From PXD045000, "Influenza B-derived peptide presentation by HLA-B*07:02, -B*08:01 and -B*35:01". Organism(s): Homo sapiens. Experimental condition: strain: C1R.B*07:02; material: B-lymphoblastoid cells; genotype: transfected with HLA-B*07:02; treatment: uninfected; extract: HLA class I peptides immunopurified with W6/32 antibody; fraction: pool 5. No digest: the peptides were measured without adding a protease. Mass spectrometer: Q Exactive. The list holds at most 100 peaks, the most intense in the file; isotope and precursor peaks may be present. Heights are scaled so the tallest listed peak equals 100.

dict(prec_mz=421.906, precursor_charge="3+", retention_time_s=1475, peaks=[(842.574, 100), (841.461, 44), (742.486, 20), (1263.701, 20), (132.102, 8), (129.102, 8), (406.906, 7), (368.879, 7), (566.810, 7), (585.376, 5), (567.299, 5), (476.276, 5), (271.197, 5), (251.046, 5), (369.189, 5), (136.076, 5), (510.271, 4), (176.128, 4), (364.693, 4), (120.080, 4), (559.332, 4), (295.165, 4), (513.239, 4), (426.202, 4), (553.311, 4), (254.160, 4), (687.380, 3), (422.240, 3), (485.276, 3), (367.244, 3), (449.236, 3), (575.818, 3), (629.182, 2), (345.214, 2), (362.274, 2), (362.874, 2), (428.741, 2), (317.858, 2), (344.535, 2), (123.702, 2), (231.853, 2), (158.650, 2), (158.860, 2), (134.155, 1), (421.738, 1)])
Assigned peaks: {"132.102": "y1", "136.076": "Imm-Y", "254.160": "b2", "295.165": "y2", "364.693": "b7^2", "369.189": "b3", "426.202": "b4", "428.741": "b8^2", "476.276": "b9-H2O^2", "485.276": "b9^2", "513.239": "b5", "566.810": "b10^2", "1263.701": "p"}
Matches:
  RPDGSKSKLYI, probability 99%
Elemental formula: C56H94N16O17
Explained intensity: 22%
Cleavages seen: 8 of 10
Protein match: Breast cancer metastasis-suppressor 1-like protein (BRMS1L, Q5PSV4)